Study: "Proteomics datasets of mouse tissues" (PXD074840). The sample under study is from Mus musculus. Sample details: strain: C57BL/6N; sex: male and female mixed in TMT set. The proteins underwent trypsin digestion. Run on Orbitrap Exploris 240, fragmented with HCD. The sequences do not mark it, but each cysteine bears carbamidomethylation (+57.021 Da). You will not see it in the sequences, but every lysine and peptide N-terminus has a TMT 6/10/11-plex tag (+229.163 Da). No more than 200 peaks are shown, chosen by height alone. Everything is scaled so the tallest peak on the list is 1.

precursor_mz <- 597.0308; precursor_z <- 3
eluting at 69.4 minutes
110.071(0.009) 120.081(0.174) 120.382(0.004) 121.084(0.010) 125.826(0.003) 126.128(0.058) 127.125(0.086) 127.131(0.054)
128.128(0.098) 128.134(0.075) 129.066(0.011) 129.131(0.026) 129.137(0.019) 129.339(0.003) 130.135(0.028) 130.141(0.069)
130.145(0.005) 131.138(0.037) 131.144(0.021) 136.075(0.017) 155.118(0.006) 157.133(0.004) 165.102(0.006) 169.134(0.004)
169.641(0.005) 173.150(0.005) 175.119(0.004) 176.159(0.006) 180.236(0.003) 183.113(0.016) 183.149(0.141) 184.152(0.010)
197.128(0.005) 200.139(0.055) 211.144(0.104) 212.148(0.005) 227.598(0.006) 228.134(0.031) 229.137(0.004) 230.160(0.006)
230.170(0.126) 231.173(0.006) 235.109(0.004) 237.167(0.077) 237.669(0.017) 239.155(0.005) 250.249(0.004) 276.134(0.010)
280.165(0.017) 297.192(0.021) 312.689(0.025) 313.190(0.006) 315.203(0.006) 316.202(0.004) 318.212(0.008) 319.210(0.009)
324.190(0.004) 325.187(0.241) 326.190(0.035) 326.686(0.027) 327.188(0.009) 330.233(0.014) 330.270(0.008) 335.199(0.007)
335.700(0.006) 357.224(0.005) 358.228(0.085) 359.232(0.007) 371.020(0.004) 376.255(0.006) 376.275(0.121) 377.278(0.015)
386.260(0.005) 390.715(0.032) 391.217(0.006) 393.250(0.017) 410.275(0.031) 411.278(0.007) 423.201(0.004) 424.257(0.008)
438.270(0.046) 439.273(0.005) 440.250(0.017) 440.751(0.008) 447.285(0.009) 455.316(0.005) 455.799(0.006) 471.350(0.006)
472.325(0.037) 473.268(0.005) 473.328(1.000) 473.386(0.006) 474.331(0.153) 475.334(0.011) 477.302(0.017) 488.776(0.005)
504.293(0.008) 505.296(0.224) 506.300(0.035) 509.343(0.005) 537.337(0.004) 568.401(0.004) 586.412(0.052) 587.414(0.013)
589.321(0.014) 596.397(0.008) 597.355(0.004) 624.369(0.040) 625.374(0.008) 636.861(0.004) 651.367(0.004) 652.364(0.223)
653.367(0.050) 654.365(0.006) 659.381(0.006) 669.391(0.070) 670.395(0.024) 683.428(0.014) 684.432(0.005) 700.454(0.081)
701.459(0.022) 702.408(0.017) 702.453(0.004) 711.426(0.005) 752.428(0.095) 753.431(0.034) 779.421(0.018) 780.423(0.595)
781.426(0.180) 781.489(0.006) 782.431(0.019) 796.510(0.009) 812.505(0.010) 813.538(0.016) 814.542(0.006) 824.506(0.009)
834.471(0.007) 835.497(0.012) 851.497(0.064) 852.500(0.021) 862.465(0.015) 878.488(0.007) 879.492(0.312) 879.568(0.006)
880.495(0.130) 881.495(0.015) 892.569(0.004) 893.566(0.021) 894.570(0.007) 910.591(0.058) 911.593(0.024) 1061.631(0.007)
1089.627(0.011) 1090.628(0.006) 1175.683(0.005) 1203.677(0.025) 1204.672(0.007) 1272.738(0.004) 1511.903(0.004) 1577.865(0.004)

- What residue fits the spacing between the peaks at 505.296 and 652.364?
  The match is phenylalanine (F): gap 147.068, residue mass 147.068.

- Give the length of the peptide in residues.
  Length: 11 residues.

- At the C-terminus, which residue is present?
  That is lysine (K).

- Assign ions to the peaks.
  376.275 y1; 473.328 y2; 237.167 y2^2+; 586.412 y3; 700.454 y4; 813.538 y5; 910.591 y6; 455.799 y6^2+; 358.228 b1; 505.296 b2; 652.364 b3; 780.423 b4; 879.492 b5; 1089.627 b7; 1203.677 b8; 455.316 y2-H2O; 568.401 y3-H2O; 683.428 y4-NH3; 796.510 y5-NH3; 893.566 y6-NH3; 447.285 y6-NH3^2+; 862.465 b5-NH3; 330.233 a1; 477.302 a2; 624.369 a3; 752.428 a4; 851.497 a5; 1061.631 a7; 1175.683 a8; 169.134 internal VP-CO; 183.149 internal PL-CO; 197.128 internal VP; 200.139 internal QV-CO; 211.144 internal PL; 228.134 internal QV; 276.134 internal FQ; 325.187 internal QVP; 423.201 internal FFQ; 424.257 internal VPLN; 438.270 internal QVPL; 120.081 immonium F; 230.170 tag ion; 126.128 reporter ion; 127.125 reporter ion; 127.131 reporter ion; 128.128 reporter ion; 128.134 reporter ion; 129.131 reporter ion; 129.137 reporter ion; 130.135 reporter ion; 130.141 reporter ion; 130.145 reporter ion; 131.138 reporter ion; 131.144 reporter ion; 121.084 immonium F M+1; 184.152 internal PL-CO M+1; 212.148 internal PL M+1; 229.137 internal QV M+1; 231.173 tag ion M+1; 237.669 y2^2+ M+1; 326.190 internal QVP M+1; 359.232 b1 M+1; 377.278 y1 M+1; 439.273 internal QVPL M+1; 474.331 y2 M+1; 475.334 y2 M+2; 506.300 b2 M+1; 587.414 y3 M+1; 625.374 a3 M+1; 653.367 b3 M+1; 654.365 b3 M+2; 684.432 y4-NH3 M+1; 701.459 y4 M+1; 753.431 a4 M+1; 781.426 b4 M+1; 782.431 b4 M+2; 814.542 y5 M+1; 852.500 a5 M+1; 880.495 b5 M+1; 881.495 b5 M+2; 894.570 y6-NH3 M+1; 911.593 y6 M+1; 1090.628 b7 M+1; 1204.672 b8 M+1

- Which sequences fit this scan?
  QFFQVPLNIPK
Certainty: 99%
Other contenders: none found

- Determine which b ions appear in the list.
  b1, b2, b3, b4, b5, b7 and b8.

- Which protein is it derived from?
  Glutathione S-transferase kappa 1 (Gstk1, Q9DCM2), residues 75 to 85.

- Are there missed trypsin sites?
  Count: 0.

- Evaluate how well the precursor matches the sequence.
  From the calculated m/z, 597.0307, an error of +0.1 ppm follows.